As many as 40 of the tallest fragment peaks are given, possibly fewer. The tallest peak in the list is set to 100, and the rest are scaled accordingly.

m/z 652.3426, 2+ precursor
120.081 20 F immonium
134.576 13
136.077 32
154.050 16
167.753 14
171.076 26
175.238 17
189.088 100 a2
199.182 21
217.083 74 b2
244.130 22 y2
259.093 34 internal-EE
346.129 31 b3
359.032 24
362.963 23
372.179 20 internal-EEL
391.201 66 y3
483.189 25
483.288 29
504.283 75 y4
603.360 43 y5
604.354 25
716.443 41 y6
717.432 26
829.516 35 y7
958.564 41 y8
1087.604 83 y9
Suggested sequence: SEEELLVIFN(-nh3)K
Confidence: 75%
Measured neutral mass: 1302.671 Da

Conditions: Sample: Homo sapiens. Experimental condition: material: immortalized podocytes, streptavidin pulldown; treatment: BioID bait Rac1; genotype: wild type. Digestion protease: trypsin. The instrument in this experiment was Orbitrap Fusion.